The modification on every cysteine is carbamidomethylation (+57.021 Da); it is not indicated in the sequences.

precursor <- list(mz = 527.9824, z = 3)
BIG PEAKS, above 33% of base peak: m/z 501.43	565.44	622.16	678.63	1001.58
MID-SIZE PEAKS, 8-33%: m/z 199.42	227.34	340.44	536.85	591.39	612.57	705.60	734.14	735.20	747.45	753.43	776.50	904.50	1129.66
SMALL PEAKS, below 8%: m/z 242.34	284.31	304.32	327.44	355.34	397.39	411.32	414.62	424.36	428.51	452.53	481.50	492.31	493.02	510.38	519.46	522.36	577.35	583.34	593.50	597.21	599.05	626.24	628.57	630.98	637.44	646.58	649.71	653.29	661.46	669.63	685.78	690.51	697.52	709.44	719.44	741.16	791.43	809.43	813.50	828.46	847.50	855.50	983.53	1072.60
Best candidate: ILLLGAPGAGKGTQSAK (70%); ILILGAPGAGKGTQSAK (25%)
Leucine and isoleucine cannot be told apart here.
Annotation (first sequence): b2 = 227.34; b3 = 340.44; y9^2 = 424.36; y11^2 = 501.43; b5 = 510.38; y12^2 = 536.85; y13^2 = 565.44; y6 = 591.39; y14^2 = 622.16; y15^2 = 678.63; y7 = 719.44; y16^2 = 735.20; y8 = 776.50; y9 = 847.50; y10 = 904.50; y11 = 1001.58; y12 = 1072.60; y13 = 1129.66

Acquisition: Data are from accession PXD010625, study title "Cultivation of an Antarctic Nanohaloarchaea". Experimental condition: run type: fraction series; organism: Candidatus Nanohaloarchaeum antarcticus with Halorubrum lacusprofundi (enrichment co-culture); material: cells (whole cell protein extract); extract: SDS-PAGE gel slice, in-gel trypsin digest; fraction: gel slice below 52 kDa. The proteins underwent trypsin digestion. Instrument for these spectra: Orbitrap Fusion Lumos. Fragment masses are of low resolution, good to about 0.5 m/z.